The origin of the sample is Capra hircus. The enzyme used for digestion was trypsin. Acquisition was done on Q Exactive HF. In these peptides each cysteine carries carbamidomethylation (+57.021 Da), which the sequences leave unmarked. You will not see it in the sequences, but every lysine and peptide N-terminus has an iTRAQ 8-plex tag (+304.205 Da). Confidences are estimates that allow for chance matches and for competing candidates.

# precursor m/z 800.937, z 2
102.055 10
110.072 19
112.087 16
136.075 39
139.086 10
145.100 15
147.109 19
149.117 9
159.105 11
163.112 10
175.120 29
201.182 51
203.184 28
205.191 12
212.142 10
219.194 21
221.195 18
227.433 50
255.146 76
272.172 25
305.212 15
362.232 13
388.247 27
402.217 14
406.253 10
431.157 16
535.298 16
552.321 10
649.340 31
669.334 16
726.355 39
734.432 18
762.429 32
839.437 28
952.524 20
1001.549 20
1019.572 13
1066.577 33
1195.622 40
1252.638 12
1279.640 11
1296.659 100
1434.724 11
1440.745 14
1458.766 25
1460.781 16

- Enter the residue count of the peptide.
  Peptide length = 11 residues.

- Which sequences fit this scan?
  TENLLGSYFPR 0.99

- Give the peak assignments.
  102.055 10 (Imm-E)
110.072 19 (n/a)
112.087 16 (Imm-R-NH3)
136.075 39 (Imm-Y)
139.086 10 (n/a)
145.100 15 (n/a)
147.109 19 (n/a)
149.117 9 (n/a)
159.105 11 (n/a)
163.112 10 (n/a)
175.120 29 (y1+)
201.182 51 (n/a)
203.184 28 (n/a)
205.191 12 (n/a)
212.142 10 (n/a)
219.194 21 (n/a)
221.195 18 (n/a)
227.433 50 (n/a)
255.146 76 (y2-NH3+)
272.172 25 (y2+)
305.212 15 (whole tag)
362.232 13 (n/a)
388.247 27 (n/a)
402.217 14 (y3-NH3+)
406.253 10 (b1+)
431.157 16 (n/a)
535.298 16 (b2+)
552.321 10 (n/a)
649.340 31 (b3+)
669.334 16 (y5+)
726.355 39 (y6+)
734.432 18 (a4+)
762.429 32 (b4+)
839.437 28 (y7+)
952.524 20 (y8+)
1001.549 20 (b7-H2O+)
1019.572 13 (b7+)
1066.577 33 (y9+)
1195.622 40 (y10+)
1252.638 12 (n/a)
1279.640 11 (n/a)
1296.659 100 (n/a)
1434.724 11 (n/a)
1440.745 14 (n/a)
1458.766 25 (n/a)
1460.781 16 (n/a)

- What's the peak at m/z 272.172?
  The ion observed at m/z 272.172 is y2+. It represents the last 2 residues (PR), charge 1+.